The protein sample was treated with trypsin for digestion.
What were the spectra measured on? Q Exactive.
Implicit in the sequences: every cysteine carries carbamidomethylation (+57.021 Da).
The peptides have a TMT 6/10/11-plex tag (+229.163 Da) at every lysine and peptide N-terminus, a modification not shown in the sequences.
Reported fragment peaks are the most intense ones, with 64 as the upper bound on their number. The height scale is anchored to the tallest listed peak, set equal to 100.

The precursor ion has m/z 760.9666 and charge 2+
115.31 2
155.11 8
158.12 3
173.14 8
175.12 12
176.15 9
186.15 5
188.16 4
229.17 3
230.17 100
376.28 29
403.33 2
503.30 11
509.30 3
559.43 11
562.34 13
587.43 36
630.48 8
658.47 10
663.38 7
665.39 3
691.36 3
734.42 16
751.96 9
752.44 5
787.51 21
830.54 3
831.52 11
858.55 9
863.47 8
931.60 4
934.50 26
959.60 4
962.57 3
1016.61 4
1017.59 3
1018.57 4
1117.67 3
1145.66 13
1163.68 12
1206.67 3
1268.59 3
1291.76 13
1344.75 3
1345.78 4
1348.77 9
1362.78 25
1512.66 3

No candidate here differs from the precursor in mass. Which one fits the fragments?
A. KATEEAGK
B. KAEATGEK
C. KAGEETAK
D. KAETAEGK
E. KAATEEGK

Candidate B. The b and y ion matches total 8 for A, 13 for B, 6 for C, 10 for D and 9 for E.

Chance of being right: 99%
Ions assigned: y1 at 376.28; y3 at 562.34; y4 at 663.38; y5 at 734.42; y6 at 863.47; y7 at 934.50; b1 at 587.43; b2 at 658.47; b3 at 787.51; b4 at 858.55; b5 at 959.60; b6 at 1016.61; b7 at 1145.66; a1 at 559.43; a2 at 630.48; a5 at 931.60; prec-H2O²⁺ at 751.96; prec-NH3²⁺ at 752.44; tag ion at 230.17